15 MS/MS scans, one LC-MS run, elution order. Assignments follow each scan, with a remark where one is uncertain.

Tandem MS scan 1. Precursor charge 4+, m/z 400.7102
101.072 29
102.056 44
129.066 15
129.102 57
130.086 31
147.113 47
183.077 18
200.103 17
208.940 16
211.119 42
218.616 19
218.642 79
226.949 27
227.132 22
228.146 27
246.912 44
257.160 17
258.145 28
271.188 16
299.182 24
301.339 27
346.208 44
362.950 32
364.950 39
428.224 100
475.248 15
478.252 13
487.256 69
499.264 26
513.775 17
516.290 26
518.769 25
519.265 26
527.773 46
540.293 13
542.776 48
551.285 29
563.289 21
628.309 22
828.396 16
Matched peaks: 101.072 -> Imm-Q, 102.056 -> Imm-E, 129.102 -> y1-H2O, 130.086 -> y1-NH3, 147.113 -> y1, 200.103 -> AQ internal, 211.119 -> b2-NH3, 228.146 -> b2, 257.160 -> y2-H2O, 258.145 -> y2-NH3, 271.188 -> a3, 299.182 -> b3, 346.208 -> y3, 428.224 -> b4, 475.248 -> y4, 478.252 -> y9-H2O 2+, 487.256 -> y9 2+, 499.264 -> b5, 518.769 -> b10-H2O 2+, 527.773 -> b10 2+, 542.776 -> y10-NH3 2+, 551.285 -> y10 2+, 563.289 -> b11 2+
Peptide: ARAEAQARAEAEAQK, 99%
Monoisotopic mass: 1598.8125 Da; Precursor error: -0.5 ppm; Matched intensity: 64%; Bonds covered: 9 of 14; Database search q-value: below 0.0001; Source protein: LIM domain only 7 (Lmo7, A0AAQ4VMW3); Observed mass: 1598.812 Da; Order not shown by the fragments: A1-R2, A7-E10, A13-Q14

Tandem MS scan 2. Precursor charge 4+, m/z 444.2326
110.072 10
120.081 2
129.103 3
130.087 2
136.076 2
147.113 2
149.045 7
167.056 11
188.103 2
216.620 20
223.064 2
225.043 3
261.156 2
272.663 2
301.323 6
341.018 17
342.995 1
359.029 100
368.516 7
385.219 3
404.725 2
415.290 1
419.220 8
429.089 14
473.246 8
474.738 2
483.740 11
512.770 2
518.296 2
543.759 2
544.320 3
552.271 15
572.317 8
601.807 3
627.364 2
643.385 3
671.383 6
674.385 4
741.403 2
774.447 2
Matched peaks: 110.072 -> Imm-H, 120.081 -> Imm-F, 368.516 -> y9 3+, 404.725 -> b7 2+, 419.220 -> y7 2+, 473.246 -> b4, 474.738 -> y8-H2O 2+, 483.740 -> y8 2+, 543.759 -> y9-NH3 2+, 544.320 -> a5, 552.271 -> y9 2+, 572.317 -> b5, 601.807 -> y10 2+, 643.385 -> a6, 671.383 -> b6
Peptide: SRTQVVHESFQGRSR, 90%
Monoisotopic mass: 1772.9030 Da; Precursor error: -1.0 ppm; Matched intensity: 29%; Bonds covered: 5 of 14; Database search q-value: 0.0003; Source protein: Myelin-associated glycoprotein (Mag, P20917); Observed mass: 1772.901 Da; Order not shown by the fragments: S1-Q4, S9-R15

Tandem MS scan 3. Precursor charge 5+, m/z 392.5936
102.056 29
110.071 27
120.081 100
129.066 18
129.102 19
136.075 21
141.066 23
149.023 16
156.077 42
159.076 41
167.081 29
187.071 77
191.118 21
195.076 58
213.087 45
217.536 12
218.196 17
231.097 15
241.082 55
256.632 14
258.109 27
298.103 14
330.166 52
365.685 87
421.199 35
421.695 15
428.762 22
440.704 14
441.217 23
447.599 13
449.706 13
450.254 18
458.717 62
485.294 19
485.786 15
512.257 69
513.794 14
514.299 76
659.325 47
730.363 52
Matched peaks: nothing assigned
Peptide: no peptide assigned
Observed mass: 1957.932 Da

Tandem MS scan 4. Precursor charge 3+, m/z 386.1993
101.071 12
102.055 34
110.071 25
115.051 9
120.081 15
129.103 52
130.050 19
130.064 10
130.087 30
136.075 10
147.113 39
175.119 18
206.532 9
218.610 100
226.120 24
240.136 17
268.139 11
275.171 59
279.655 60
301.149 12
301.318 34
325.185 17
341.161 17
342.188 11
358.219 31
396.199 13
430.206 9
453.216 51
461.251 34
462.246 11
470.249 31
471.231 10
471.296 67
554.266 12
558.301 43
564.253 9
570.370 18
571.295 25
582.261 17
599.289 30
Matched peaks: 101.071 -> a1, 102.055 -> Imm-E, 115.051 -> GG internal, 129.103 -> y1-H2O, 130.087 -> y1-NH3, 147.113 -> y1, 268.139 -> b2-NH3, 275.171 -> y3, 279.655 -> y5 2+, 341.161 -> PWG internal, 342.188 -> RAGG internal, 396.199 -> b4-NH3, 453.216 -> b5-NH3, 461.251 -> y4, 470.249 -> b5, 558.301 -> y5, 571.295 -> a6, 582.261 -> b6-NH3, 599.289 -> b6
Peptide: QRAGGEPWGAK, 99%
Monoisotopic mass: 1155.5785 Da; Precursor error: -2.1 ppm; Matched intensity: 55%; Bonds covered: 5 of 10; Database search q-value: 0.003; Source protein: Cell cycle and apoptosis regulator protein 2 (Ccar2, Q8VDP4); Observed mass: 1155.576 Da; Order not shown by the fragments: Q1-G5, G9-A10

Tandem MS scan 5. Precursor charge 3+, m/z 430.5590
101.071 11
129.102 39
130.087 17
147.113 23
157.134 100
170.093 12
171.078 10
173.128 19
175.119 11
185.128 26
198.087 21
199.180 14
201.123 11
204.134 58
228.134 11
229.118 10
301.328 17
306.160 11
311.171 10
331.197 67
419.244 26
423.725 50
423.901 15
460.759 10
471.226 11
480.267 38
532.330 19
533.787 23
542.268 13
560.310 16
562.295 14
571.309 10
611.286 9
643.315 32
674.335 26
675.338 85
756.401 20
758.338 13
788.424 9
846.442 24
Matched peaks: 175.119 -> y1, 306.160 -> y2, 419.244 -> y3, 471.226 -> b4, 532.330 -> y4, 542.268 -> b5, 611.286 -> b6-H2O, 758.338 -> b7
Peptide: NREAASELLMR, 90%
Monoisotopic mass: 1288.6558 Da; Precursor error: -0.5 ppm; Matched intensity: 12%; Bonds covered: 6 of 10; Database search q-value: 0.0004; Source protein: Spectrin beta chain, non-erythrocytic 1 (Sptbn1, Q62261); Observed mass: 1288.655 Da; Order not shown by the fragments: N1-A4, S6-E7

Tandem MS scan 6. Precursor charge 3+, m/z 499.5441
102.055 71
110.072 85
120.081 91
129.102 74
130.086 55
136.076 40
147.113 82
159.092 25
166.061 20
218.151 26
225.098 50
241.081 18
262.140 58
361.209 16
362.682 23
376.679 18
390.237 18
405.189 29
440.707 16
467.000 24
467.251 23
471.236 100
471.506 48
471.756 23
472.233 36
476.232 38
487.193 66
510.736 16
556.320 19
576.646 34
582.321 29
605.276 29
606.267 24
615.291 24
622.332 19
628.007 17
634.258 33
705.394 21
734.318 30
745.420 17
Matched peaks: 102.055 -> Imm-E, 110.072 -> Imm-H, 120.081 -> Imm-F, 129.102 -> y1-H2O, 130.086 -> y1-NH3, 147.113 -> y1, 225.098 -> b2, 262.140 -> y2, 361.209 -> y3, 476.232 -> y4, 487.193 -> b4, 605.276 -> y5, 606.267 -> a5, 634.258 -> b5, 734.318 -> y6
Peptide: SHFDFEEEDVDK, 99%
Monoisotopic mass: 1495.6103 Da; Precursor error: +0.1 ppm; Matched intensity: 54%; Bonds covered: 9 of 11; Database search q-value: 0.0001; Source protein: Ras GTPase-activating protein 3 (Rasa3, Q60790); Observed mass: 1495.610 Da; Order not shown by the fragments: S1-H2, F3-D4

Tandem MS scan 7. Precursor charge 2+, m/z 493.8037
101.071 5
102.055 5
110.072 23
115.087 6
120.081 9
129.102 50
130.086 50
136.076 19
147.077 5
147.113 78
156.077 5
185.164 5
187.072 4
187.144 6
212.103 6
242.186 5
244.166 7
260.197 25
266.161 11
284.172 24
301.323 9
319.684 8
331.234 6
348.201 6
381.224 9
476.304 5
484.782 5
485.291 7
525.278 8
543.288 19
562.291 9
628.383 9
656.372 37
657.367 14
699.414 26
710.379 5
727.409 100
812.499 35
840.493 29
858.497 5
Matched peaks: 129.102 -> y1-H2O, 130.086 -> y1-NH3, 147.113 -> y1, 187.072 -> DA internal, 242.186 -> y2-H2O, 260.197 -> y2, 319.684 -> b6-H2O 2+, 331.234 -> y3, 485.291 -> precursor-NH3 2+, 525.278 -> b5-H2O, 543.288 -> b5, 656.372 -> b6, 699.414 -> a7, 710.379 -> b7-NH3, 727.409 -> b7, 812.499 -> a8, 840.493 -> b8
Peptide: RDAISLAIK, 98%
Monoisotopic mass: 985.5920 Da; Precursor error: +0.8 ppm; Matched intensity: 70%; Bonds covered: 4 of 8; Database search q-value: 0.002; Source protein: Amyloid-beta A4 precursor protein-binding family A member 1 (Apba1, B2RUJ5); Observed mass: 985.593 Da; Order not shown by the fragments: R1-S5

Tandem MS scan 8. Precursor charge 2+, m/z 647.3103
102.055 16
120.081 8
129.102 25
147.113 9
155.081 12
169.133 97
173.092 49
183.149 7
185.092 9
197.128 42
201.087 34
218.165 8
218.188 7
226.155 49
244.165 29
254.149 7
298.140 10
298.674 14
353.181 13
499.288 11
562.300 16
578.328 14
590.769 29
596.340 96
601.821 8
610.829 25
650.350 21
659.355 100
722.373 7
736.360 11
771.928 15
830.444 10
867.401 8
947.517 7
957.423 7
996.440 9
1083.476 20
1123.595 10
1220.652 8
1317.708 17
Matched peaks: 102.055 -> Imm-E, 120.081 -> Imm-F, 129.102 -> y1-H2O, 147.113 -> y1, 183.149 -> a2, 562.300 -> y5, 590.769 -> y11 2+, 736.360 -> y7, 867.401 -> y8, 996.440 -> y9, 1083.476 -> y10
Peptide: IPSEMSSPNFGK, 90%
Monoisotopic mass: 1292.6071 Da; Precursor error: -0.8 ppm; Matched intensity: 18%; Bonds covered: 7 of 11; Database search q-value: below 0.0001; Source protein: Sodium-dependent neutral amino acid transporter B(0)AT2 (Slc6a15, Q8BG16); Observed mass: 1292.606 Da; Order not shown by the fragments: P8-G11
Looks chimeric with: AEPVPKPPPETTVPPGTPK (3+), giving 201.087 -> b2, 244.165 -> y2, 298.140 -> b3, 499.288 -> y5, 596.340 -> y6, 1123.595 -> y11, 1220.652 -> y12, 1317.708 -> y13

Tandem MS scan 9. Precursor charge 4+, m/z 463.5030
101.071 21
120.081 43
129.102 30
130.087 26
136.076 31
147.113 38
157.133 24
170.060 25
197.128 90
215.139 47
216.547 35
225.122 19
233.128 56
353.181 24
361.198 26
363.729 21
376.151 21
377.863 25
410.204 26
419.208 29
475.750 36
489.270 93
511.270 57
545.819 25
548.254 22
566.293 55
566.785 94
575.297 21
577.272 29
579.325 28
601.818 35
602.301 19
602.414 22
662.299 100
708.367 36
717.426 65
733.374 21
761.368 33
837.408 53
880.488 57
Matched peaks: 129.102 -> y1-H2O, 130.087 -> y1-NH3, 136.076 -> Imm-Y, 147.113 -> y1, 376.151 -> PYD internal, 489.270 -> y8 2+, 545.819 -> y9 2+, 548.254 -> b4, 662.299 -> b5, 717.426 -> y6, 733.374 -> a6, 761.368 -> b6, 880.488 -> y7
Peptide: NRYNNVLPYDISRVK, 99%
Monoisotopic mass: 1849.9799 Da; Precursor error: +1.6 ppm; Matched intensity: 36%; Bonds covered: 7 of 14; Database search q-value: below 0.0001; Source protein: Receptor-type tyrosine-protein phosphatase eta (Ptprj, Q64455); Observed mass: 1849.983 Da; Order not shown by the fragments: N1-N4, D10-V14

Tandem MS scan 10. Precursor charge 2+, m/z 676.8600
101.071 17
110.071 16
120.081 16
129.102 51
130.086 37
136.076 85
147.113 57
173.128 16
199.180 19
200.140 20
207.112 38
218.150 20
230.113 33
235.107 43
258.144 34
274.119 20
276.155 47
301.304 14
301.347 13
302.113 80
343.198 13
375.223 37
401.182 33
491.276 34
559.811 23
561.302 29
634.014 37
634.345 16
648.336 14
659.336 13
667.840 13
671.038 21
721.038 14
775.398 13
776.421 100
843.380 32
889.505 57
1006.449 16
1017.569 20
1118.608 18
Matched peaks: 101.071 -> Imm-Q, 129.102 -> y1-H2O, 130.086 -> y1-NH3, 136.076 -> Imm-Y, 147.113 -> y1, 207.112 -> a2, 230.113 -> TQ internal, 235.107 -> b2, 343.198 -> TQL internal, 491.276 -> y4, 559.811 -> y9 2+, 659.336 -> b6-NH3, 776.421 -> y6, 889.505 -> y7, 1017.569 -> y8, 1118.608 -> y9
Peptide: YATQLVWGRMK, 99%
Monoisotopic mass: 1351.7071 Da; Precursor error: -1.2 ppm; Matched intensity: 52%; Bonds covered: 6 of 10; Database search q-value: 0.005; Source protein: Serine racemase (Srr, Q9QZX7); Observed mass: 1351.705 Da; Order not shown by the fragments: Y1-A2, V6-W7, G8-M10

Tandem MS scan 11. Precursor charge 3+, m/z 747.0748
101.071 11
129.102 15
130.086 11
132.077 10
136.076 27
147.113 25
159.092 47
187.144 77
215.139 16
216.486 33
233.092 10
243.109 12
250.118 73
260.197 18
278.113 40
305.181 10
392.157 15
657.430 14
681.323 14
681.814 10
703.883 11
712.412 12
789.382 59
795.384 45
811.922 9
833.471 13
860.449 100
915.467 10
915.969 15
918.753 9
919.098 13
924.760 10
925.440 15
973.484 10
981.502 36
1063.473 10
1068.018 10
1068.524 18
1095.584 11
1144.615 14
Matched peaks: 101.071 -> a1, 129.102 -> y1-H2O, 130.086 -> y1-NH3, 147.113 -> y1, 260.197 -> y2, 703.883 -> b13 2+, 712.412 -> b6, 833.471 -> y8, 981.502 -> b19-H2O 2+, 1095.584 -> b10, 1144.615 -> y11
Peptide: QQRVSLPTANPDVSSGITQIK, 90%
Monoisotopic mass: 2238.1968 Da; Precursor error: +2.6 ppm; Matched intensity: 19%; Bonds covered: 5 of 20; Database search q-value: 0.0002; Source protein: Metabotropic glycine receptor (Gpr158, Q8C419); Observed mass: 2238.203 Da; Order not shown by the fragments: Q1-L6, P7-N10, P11-V13, S14-Q19

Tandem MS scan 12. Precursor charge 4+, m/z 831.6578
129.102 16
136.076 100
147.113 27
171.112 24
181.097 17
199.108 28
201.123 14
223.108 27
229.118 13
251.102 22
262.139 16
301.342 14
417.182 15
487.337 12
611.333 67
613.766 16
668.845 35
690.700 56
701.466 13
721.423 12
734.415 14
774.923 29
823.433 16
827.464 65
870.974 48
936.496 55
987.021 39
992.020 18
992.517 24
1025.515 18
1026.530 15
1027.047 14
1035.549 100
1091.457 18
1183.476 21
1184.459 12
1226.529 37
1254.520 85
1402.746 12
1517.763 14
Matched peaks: 129.102 -> y1-H2O, 136.076 -> Imm-Y, 147.113 -> y1, 171.112 -> PT-CO internal, 181.097 -> PT-H2O internal, 199.108 -> PT internal, 201.123 -> DL-CO internal, 223.108 -> a2, 229.118 -> DL internal, 251.102 -> b2, 417.182 -> PTMS internal, 487.337 -> y4, 690.700 -> y18 3+, 701.466 -> y6, 721.423 -> y12 2+, 827.464 -> y14 2+, 870.974 -> y15 2+, 936.496 -> y16 2+, 987.021 -> y17 2+, 1035.549 -> y18 2+, 1183.476 -> b11, 1226.529 -> a12, 1254.520 -> b12
Peptide: YSEDSRETTGGAPTMSPDLEQEQLTIRAIK, 90%
Monoisotopic mass: 3322.5987 Da; Precursor error: +1.0 ppm; Matched intensity: 71%; Bonds covered: 11 of 29; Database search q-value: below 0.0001; Source protein: Reticulon-3 (Rtn3, Q9ES97); Observed mass: 3322.602 Da; Order not shown by the fragments: Y1-S2, E3-G11, P17-D18, L19-L24, T25-I26, R27-I29

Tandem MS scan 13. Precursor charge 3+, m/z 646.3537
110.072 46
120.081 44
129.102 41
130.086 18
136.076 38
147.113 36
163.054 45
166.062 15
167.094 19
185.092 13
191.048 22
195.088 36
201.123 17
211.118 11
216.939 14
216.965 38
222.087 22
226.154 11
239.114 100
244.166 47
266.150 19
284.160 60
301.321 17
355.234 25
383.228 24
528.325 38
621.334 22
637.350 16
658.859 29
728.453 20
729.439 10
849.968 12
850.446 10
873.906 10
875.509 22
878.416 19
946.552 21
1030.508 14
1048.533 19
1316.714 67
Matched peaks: 110.072 -> Imm-H, 120.081 -> Imm-F, 129.102 -> y1-H2O, 130.086 -> y1-NH3, 147.113 -> y1, 185.092 -> PS internal, 201.123 -> SL internal, 211.118 -> a2, 239.114 -> b2, 266.150 -> PSV-H2O internal, 284.160 -> PSV internal, 383.228 -> PSVV internal, 528.325 -> y4, 621.334 -> b6, 658.859 -> y12 2+, 849.968 -> y16 2+, 875.509 -> y7, 878.416 -> b9, 946.552 -> y8, 1316.714 -> y12
Peptide: THPSVVPGCIAFSLPQRK, 90%
Monoisotopic mass: 1936.0353 Da; Precursor error: +2.1 ppm; Matched intensity: 59%; Bonds covered: 7 of 17; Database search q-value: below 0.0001; Source protein: Vesicle-fusing ATPase (Nsf, P46460); Observed mass: 1936.039 Da; Order not shown by the fragments: T1-H2, P3-V6, P7-C9, F12-L14, P15-R17

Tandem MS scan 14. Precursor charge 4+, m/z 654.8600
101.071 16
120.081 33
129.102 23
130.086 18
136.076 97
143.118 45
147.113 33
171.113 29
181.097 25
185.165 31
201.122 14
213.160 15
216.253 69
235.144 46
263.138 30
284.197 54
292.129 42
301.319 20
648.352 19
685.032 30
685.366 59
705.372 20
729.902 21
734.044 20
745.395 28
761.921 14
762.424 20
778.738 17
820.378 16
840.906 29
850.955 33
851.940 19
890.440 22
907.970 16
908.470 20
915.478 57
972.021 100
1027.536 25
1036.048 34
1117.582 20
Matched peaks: 101.071 -> Imm-Q, 120.081 -> Imm-F, 129.102 -> y1-H2O, 130.086 -> y1-NH3, 136.076 -> Imm-Y, 143.118 -> a2, 147.113 -> y1, 171.113 -> b2, 185.165 -> IV-CO internal, 213.160 -> IV internal, 235.144 -> VY-CO internal, 263.138 -> VY internal, 284.197 -> b3, 292.129 -> YQ internal, 648.352 -> y16 3+, 729.902 -> y12 2+, 745.395 -> y18 3+, 850.955 -> y14 2+, 915.478 -> y15 2+, 972.021 -> y16 2+, 1027.536 -> y17-NH3 2+, 1036.048 -> y17 2+, 1117.582 -> y18 2+
Peptide: GLIVYQLENQPSEFRRIESPLK, 90%
Monoisotopic mass: 2615.4071 Da; Precursor error: +1.4 ppm; Matched intensity: 66%; Bonds covered: 9 of 21; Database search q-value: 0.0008; Observed mass: 2615.411 Da; Order not shown by the fragments: G1-L2, N9-Q10, P11-L21

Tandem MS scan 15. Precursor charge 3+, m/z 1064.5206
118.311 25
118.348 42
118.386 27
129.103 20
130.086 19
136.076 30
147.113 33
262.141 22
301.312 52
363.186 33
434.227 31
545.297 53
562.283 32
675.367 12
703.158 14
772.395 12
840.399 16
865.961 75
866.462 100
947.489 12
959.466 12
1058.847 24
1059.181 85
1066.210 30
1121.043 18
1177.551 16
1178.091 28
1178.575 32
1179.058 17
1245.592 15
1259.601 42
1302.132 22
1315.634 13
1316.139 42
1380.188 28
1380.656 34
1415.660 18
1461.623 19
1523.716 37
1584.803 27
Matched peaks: 129.103 -> y1-H2O, 130.086 -> y1-NH3, 136.076 -> Imm-Y, 147.113 -> y1, 262.141 -> y2, 363.186 -> y3, 434.227 -> y4, 562.283 -> y5, 675.367 -> y6, 865.961 -> b15 2+, 866.462 -> b15 2+ isotope, 947.489 -> b16 2+, 1058.847 -> precursor-NH3 3+, 1059.181 -> precursor-NH3 3+ isotope, 1177.551 -> b20 2+, 1315.634 -> b22 2+, 1461.623 -> y12
Peptide: RALIESYQNLTRVADYCENNYIQATDK, 90%
Monoisotopic mass: 3190.5353 Da; Precursor error: +1.5 ppm; Matched intensity: 47%; Bonds covered: 9 of 26; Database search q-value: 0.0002; Source protein: Abl interactor 1 (Abi1, Q8CBW3); Observed mass: 3190.540 Da; Order not shown by the fragments: R1-D15, C17-N20

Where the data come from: The sample material stems from Mus musculus. Label-free total protein approach proteomics comparing young (1 month) and aged (22 month) mouse brains. Hippocampus, frontal cortex and cerebellum from five animals per age group were analysed to assess age-related changes in energy metabolism and neurotransmission proteins. Experimental condition: strain: C57BL/10J; extract: SDS lysate, MED FASP LysC and trypsin digest. The peptides come from proteins digested with trypsin. Data were collected with HCD fragmentation on Q Exactive HF.